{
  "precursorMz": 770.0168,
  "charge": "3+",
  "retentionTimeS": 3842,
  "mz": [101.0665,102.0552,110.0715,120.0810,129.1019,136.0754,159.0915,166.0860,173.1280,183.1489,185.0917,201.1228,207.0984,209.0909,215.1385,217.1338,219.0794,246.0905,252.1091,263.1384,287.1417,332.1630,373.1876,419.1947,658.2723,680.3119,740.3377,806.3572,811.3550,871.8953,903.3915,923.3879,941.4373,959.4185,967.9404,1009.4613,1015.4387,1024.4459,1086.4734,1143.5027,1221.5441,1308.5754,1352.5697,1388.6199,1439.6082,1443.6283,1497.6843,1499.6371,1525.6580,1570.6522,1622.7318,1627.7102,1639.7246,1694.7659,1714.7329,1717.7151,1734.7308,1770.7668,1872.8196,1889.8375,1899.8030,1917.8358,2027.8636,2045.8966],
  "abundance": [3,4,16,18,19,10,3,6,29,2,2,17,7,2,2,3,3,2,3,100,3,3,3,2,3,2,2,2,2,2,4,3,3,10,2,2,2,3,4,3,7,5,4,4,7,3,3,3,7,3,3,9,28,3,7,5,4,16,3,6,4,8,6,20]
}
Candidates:
1. SLMSPSHYGPPSFHNMFQPF | 0.98
Modified residues: none
Calculated mass: 2307.0241 Da
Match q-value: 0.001
Protein's organism: Mus musculus
Marked peaks: y1 (166.0860), y2 (263.1384), y16 (1889.8375), b2 (201.1228), b3 (332.1630), b4 (419.1947), b7 (740.3377), b13 (1388.6199), b15 (1639.7246), b16 (1770.7668), b17 (1917.8358), b17 2+ (959.4185), b18 (2045.8966), y3-H2O (373.1876), y16-NH3 (1872.8196), b15-H2O 2+ (811.3550), a2 (173.1280), int. SP (185.0917), int. MS (219.0794), int. NM (246.0905), int. HN (252.1091), int. PPSFHN (680.3119), Imm-H (110.0715), Imm-F (120.0810), Imm-Y (136.0754)

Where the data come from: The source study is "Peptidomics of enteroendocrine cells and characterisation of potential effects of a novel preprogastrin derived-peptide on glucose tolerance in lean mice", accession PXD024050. Derived from Mus musculus. No digest: the peptides were measured without adding a protease. The peptides were measured on Q Exactive.